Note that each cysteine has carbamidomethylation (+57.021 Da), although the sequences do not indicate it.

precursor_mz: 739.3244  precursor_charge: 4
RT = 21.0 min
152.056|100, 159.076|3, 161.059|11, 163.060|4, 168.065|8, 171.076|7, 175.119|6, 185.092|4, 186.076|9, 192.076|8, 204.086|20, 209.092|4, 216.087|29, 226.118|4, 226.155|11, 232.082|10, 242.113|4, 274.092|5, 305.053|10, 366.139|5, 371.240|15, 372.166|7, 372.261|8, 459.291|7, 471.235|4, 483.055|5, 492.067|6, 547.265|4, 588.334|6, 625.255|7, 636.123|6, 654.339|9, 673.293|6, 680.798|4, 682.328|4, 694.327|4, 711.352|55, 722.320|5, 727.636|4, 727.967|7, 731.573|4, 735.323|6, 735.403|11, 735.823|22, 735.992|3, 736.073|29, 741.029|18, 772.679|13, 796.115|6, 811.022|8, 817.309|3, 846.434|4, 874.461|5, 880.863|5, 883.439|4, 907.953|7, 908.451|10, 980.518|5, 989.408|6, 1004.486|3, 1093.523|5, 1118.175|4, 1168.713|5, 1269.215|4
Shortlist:
#1 FSHVDSPNSECKGEDATDDQFESPKK (90%)
Molecular formula: C123H184N34O49S | Theoretical neutral mass: 2953.2672 Da | Matched intensity: 11% | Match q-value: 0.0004
Fragment matches: 735.403 is y6; 372.261 is y3; 372.166 is b3; 459.291 is y4; 588.334 is y5; 673.293 is b6; 880.863 is b16^2; 1093.523 is y9; 680.798 is y24^4; 471.235 is b4; 547.265 is y9^2; 846.434 is y7-NH3

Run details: The protein sample was treated with trypsin for digestion. Which fragmentation method? HCD.